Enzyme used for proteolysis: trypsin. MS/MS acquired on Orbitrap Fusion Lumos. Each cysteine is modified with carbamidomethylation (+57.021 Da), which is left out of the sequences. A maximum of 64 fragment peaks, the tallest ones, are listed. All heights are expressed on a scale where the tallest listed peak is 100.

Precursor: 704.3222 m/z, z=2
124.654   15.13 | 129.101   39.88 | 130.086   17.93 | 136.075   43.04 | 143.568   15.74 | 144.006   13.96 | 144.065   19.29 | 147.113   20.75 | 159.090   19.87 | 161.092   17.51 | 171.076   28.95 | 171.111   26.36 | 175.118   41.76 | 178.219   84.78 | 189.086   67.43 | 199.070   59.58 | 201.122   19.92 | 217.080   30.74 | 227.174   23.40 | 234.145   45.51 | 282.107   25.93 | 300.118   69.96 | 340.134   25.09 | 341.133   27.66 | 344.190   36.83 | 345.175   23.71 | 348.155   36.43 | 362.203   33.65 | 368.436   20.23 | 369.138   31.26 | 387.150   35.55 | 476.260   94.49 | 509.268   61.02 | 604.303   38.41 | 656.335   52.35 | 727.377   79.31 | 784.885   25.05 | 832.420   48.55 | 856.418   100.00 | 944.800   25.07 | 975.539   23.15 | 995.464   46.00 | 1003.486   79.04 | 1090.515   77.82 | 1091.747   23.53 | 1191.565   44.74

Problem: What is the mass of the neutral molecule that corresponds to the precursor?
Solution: The expression (m/z − 1.00728) × 2 evaluates to 1406.630 Da.

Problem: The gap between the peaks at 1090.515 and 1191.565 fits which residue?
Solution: The interval measures 101.050 and matches threonine (T), residue mass 101.048.

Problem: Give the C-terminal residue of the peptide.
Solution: Lysine (K).

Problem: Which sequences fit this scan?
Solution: DTTSFEAFFQSK (confident, 99%)

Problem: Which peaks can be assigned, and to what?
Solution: 147.113: y1+ | 234.145: y2+ | 362.203: y3+ | 509.268: y4+ | 656.335: y5+ | 727.377: y6+ | 856.418: y7+ | 1003.486: y8+ | 1090.515: y9+ | 1191.565: y10+ | 217.080: b2+ | 129.101: y1-H2O+ | 130.086: y1-NH3+ | 344.190: y3-H2O+ | 345.175: y3-NH3+ | 199.070: b2-H2O+ | 300.118: b3-H2O+ | 387.150: b4-H2O+ | 189.086: a2+ | 348.155: int FEA

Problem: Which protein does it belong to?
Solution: Alpha-N-acetylgalactosaminide alpha-2,6-sialyltransferase 2 (ST6GALNAC2, Q9UJ37), residues 43 to 54.

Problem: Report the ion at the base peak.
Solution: Identity of m/z 856.418: y7+ - the last 7 residues (EAFFQSK), charge 1+.

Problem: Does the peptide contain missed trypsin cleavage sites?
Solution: There are none.